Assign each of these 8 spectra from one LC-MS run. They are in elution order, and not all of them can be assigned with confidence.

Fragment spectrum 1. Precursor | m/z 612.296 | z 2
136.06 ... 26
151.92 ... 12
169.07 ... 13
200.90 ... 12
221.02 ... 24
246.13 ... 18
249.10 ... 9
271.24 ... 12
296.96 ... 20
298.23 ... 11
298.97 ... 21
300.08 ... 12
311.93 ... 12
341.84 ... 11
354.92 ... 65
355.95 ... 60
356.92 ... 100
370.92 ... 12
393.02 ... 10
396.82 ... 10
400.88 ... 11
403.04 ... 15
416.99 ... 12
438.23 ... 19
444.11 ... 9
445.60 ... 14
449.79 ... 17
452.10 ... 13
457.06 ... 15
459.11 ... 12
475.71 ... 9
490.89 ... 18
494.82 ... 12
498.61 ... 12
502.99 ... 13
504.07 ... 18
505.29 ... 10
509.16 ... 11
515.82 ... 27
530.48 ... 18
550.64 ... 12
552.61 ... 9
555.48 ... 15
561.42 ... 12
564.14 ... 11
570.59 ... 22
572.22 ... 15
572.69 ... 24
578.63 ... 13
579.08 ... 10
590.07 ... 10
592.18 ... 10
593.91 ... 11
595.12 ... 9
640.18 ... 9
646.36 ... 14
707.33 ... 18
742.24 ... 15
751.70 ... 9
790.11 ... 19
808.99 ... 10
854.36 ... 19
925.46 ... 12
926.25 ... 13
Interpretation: ANLAM(ox)QGFEAR [medium, 65%]
Peaks accounted for: 169.07 is b2-NH3 | 246.13 is y2 | 271.24 is a3 | 298.97 is b3 | 579.08 is y5 | 707.33 is y6 | 854.36 is y7 | 925.46 is y8

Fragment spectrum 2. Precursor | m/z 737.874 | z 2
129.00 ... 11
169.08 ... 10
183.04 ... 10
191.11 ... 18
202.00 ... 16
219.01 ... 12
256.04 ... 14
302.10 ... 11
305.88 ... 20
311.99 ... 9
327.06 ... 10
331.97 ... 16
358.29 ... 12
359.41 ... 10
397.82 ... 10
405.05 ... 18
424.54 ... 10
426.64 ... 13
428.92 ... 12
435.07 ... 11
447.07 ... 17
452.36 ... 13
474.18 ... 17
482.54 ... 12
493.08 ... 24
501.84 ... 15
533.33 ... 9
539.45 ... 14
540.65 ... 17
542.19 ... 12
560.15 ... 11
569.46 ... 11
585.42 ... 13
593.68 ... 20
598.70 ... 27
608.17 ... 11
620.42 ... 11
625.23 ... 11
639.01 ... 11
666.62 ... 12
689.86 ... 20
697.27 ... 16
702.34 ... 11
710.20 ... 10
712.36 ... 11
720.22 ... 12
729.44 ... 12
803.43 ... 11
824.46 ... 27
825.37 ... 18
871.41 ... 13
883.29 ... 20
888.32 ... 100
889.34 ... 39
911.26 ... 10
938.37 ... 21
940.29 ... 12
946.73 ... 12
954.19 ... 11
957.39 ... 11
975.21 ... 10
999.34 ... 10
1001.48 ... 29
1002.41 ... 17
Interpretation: ALAAM(ox)LPDAM(ox)VPSR [low, 55%]
Peaks accounted for: 256.04 is b3 | 327.06 is b4 | 474.18 is b5 | 702.34 is y13²⁺ | 888.32 is y8 | 889.34 is y8+i | 999.34 is b10-H2O | 1001.48 is y9 | 1002.41 is y9+i

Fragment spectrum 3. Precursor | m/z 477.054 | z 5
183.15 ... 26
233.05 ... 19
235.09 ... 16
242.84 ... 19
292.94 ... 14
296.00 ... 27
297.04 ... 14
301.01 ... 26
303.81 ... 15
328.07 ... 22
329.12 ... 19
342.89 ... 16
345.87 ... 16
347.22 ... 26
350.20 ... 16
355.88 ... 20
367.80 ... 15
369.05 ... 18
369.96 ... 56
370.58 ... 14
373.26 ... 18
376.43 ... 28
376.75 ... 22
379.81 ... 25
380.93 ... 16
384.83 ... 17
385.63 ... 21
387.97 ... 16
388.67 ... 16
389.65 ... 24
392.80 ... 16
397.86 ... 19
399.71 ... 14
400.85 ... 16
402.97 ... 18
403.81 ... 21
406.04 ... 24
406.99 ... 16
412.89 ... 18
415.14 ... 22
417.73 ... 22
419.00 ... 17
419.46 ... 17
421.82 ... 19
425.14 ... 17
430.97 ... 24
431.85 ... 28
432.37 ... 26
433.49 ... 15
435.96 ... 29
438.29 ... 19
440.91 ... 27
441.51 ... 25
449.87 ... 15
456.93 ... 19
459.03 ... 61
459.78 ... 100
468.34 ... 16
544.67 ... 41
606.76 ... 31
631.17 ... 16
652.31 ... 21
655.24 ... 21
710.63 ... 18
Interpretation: none found

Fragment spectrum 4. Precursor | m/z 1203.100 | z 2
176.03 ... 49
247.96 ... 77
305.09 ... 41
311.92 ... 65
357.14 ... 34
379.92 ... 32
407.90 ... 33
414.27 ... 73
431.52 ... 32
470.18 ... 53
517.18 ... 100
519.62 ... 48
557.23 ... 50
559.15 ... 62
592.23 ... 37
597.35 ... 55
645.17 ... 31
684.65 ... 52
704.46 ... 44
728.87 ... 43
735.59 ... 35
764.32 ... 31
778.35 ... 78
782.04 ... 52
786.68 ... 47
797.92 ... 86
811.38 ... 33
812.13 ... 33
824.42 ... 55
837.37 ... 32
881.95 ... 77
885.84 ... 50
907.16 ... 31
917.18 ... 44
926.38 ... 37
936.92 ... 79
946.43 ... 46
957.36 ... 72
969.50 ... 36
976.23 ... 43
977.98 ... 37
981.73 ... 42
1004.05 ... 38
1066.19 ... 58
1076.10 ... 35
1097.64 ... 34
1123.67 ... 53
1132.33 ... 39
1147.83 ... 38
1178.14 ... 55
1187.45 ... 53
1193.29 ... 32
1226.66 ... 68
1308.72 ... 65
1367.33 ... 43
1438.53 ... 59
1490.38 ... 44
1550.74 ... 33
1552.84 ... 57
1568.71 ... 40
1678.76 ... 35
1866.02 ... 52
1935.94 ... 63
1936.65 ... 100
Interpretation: LAVDAADAQLSYGALDAGADALASR [medium, 80%]
Peaks accounted for: 470.18 is b5 | 517.18 is y5 | 837.37 is b9-H2O | 946.43 is y10 | 1004.05 is y21²⁺ | 1187.45 is y13 | 1550.74 is y16 | 1678.76 is y17 | 1935.94 is y20

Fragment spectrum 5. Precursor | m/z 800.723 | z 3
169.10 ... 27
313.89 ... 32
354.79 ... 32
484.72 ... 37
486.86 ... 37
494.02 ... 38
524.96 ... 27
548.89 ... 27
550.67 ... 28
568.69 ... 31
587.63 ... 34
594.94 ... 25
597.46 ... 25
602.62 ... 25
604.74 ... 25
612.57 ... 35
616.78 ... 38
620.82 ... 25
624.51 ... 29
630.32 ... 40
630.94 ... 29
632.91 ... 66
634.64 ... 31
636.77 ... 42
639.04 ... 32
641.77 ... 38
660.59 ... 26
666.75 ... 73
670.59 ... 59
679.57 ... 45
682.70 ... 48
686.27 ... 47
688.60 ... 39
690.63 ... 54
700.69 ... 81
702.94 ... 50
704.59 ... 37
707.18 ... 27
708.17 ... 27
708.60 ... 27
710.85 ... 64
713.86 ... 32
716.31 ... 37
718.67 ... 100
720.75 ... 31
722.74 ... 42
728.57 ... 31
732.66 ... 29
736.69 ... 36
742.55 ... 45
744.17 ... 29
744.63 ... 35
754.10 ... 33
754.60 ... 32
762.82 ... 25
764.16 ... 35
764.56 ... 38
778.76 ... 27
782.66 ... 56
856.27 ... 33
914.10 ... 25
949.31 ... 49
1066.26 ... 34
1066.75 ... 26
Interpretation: GVDAHGFDPGLQSVAELAAAGFDR [very low, 35%]
Peaks accounted for: 494.02 is y4 | 594.94 is y12-H2O²⁺ | 597.46 is b12²⁺ | 641.77 is b13²⁺ | 690.63 is b14²⁺ | 707.18 is y7 | 949.31 is y9 | 1066.26 is b11

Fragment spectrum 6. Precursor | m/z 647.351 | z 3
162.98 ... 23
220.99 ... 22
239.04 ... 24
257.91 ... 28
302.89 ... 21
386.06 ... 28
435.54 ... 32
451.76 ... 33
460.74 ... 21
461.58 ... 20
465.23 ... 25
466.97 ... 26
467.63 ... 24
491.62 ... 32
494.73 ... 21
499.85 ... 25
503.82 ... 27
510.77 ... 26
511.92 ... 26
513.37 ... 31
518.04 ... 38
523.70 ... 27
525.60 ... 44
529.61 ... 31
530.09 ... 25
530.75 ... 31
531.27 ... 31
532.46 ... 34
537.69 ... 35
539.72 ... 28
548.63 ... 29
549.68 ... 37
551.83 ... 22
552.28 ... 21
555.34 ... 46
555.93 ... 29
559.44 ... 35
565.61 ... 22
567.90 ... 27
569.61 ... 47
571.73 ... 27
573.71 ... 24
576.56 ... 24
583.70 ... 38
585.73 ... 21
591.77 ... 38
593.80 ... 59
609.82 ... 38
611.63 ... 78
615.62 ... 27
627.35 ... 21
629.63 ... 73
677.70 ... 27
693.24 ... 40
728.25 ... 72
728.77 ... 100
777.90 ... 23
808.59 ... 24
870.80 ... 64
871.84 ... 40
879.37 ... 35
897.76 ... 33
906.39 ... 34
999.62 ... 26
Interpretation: not identified

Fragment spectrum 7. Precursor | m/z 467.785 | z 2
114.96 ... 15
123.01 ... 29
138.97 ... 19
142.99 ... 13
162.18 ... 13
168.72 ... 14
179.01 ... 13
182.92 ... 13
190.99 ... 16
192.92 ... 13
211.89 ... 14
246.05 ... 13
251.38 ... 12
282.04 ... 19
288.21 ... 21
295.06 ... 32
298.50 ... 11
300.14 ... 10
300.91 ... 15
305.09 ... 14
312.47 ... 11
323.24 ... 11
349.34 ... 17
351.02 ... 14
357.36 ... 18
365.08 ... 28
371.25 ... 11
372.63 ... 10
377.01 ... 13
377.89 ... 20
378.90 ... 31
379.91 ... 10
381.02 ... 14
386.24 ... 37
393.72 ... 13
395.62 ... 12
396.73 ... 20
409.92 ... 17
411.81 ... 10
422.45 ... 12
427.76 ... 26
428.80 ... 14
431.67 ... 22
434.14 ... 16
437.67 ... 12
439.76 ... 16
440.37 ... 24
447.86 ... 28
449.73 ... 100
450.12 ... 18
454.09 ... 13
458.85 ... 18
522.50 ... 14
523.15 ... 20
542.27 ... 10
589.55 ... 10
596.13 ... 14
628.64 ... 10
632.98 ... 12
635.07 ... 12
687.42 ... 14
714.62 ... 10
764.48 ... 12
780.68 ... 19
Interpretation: no reliable match

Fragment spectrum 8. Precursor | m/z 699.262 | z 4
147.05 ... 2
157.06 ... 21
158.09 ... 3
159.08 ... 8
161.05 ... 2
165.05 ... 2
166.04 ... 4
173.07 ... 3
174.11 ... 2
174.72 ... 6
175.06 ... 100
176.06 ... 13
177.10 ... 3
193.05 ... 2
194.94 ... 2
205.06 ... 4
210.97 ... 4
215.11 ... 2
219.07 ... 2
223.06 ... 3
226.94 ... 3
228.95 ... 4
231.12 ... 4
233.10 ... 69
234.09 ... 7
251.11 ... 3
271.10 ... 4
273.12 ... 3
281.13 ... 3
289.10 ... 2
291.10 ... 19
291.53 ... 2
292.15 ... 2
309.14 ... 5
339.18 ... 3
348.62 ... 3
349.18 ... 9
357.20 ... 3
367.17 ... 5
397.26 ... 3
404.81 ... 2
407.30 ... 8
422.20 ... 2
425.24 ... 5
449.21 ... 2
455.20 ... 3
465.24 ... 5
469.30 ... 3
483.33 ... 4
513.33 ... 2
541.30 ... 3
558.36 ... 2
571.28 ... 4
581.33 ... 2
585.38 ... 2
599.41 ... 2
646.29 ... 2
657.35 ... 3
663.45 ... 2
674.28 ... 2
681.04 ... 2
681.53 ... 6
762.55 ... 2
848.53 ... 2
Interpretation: no peptide assigned

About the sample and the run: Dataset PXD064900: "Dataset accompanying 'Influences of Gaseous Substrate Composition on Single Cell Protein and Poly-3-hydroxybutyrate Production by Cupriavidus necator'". Source species: Cupriavidus necator H16. Cupriavidus necator was grown in bioreactors on different H2:CO2 gas ratios (1:1, 3:1, 8:1) to study single cell protein and PHB production. Cell pellets were sampled on days 0, 1 and 7 for label-free proteomics to compare protein expression across gas ratios and time. Conditions of this sample: strain: H16 (ATCC 17699); material: cell pellet; medium: defined minimal medium DSM 55 modified. Proteolysis was carried out with trypsin. Source instrument: Orbitrap Fusion Lumos. MS2 resolution: low (0.5 m/z tolerance).